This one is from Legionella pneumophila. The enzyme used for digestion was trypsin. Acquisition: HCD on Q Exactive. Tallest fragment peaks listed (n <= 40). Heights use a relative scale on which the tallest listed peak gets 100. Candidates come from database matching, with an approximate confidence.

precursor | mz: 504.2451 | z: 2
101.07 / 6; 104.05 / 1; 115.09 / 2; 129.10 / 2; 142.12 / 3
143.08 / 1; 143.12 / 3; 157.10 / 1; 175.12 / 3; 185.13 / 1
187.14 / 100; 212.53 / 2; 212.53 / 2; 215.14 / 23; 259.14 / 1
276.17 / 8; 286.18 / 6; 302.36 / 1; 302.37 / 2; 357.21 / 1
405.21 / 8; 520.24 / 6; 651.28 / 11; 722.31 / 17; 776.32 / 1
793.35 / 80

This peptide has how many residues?
9 residues.

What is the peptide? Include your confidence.
TIAAMDETR (secure, 99%)

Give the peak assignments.
- immonium M, 104.05
- int(AA-CO), 115.09
- int(AA), 143.08
- y1, 175.12
- int(IA), 185.13
- a2, 187.14
- b2, 215.14
- y2-NH3, 259.14
- y2, 276.17
- b3, 286.18
- b4, 357.21
- y3, 405.21
- y4, 520.24
- y5, 651.28
- y6, 722.31
- y7-NH3, 776.32
- y7, 793.35

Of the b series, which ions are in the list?
b2, b3 and b4.

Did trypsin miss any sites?
It has none.